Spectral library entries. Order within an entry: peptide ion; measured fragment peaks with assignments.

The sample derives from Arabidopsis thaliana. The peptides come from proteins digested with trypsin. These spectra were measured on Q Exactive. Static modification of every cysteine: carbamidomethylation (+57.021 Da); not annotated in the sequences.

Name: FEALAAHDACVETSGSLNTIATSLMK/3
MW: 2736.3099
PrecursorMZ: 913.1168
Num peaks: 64
120.082 100 imm F
129.103 37 y1-H2O
130.087 22 y1-NH3
133.044 16 imm C(cam)
136.076 29
147.114 37 y1
159.092 8
171.078 17
173.130 14 internal SL-CO
175.120 30
183.151 9
189.070 16
201.124 16 internal SL
213.088 14
216.099 19 internal NT
217.066 15
228.136 15 internal LN
229.120 13 internal VE
244.095 8
249.124 43 a2
277.120 57 b2
278.155 24 y2
348.158 44 b3
391.241 14 y3
397.256 14
478.274 34 y4
529.747 8
543.740 15 b10^2
579.325 33 y5
650.361 77 y6
740.376 16 b7
763.443 36 y7
810.367 19
855.392 21
864.487 43 y8
865.476 16
905.437 16
909.422 15
926.439 31 b9
961.506 19 y9-NH3
978.539 81 y9
980.519 16
995.465 28
1013.483 13
1038.469 17
1058.475 13 a10
1086.475 64 b10
1088.495 14
1091.622 35 y10
1092.608 18
1094.547 8
1095.530 12
1108.629 21
1178.650 25 y11
1179.670 34
1185.541 50 b11
1235.671 45 y12
1237.659 8
1314.586 51 b12
1316.588 8
1322.702 30 y13
1406.720 8 y14-NH3
1423.749 25 y14
1607.811 15
Conf.: near certain, 99%

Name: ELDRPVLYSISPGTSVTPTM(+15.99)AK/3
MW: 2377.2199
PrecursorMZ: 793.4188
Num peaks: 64
120.082 57
129.103 36 y1-H2O
130.087 15 y1-NH3
136.076 81 imm Y
147.114 21 y1
155.083 30 internal PG
173.130 23
175.119 30
197.130 18 internal PV
201.124 27 y2-NH3
215.141 21 a2
233.093 15
256.131 25 internal PGT
270.146 14 internal SIS-H2O
288.157 17 internal SIS
325.152 21
343.165 16 internal SPGT
499.292 45 y5-CH4SO
528.282 19 b9-H2O^2
537.288 20 b9^2
544.279 31 y11-H2O^2
553.285 49 y11^2
563.290 100 y5
596.799 18 y12^2
600.337 26 y6-CH4SO
631.355 19
664.339 83 y6
692.374 24 b6-H2O
710.383 18 b6
718.392 52
763.405 35 y7
775.383 15
786.436 20 y8-CH4SO
805.455 23 b7-H2O
823.478 50 b7
824.469 16
831.465 23
850.440 36 y8
944.506 22 y10-CH4SO
951.477 25 y9
978.531 16
980.482 16
986.542 46 b8
1008.508 35 y10
1041.566 49 y11-CH4SO
1043.551 18
1045.569 15 a9
1055.558 73 b9-H2O
1073.567 78 b9
1075.552 15
1087.543 18 y11-H2O
1105.562 92 y11
1107.554 18 b21-H2O^2
1128.593 18 y12-CH4SO
1158.658 39 a10
1186.662 43 b10
1187.650 24
1192.571 20
1193.591 15
1245.698 42 a11
1246.685 30
1255.684 36 b11-H2O
1273.690 99 b11
1274.676 76
Conf.: near certain, 99%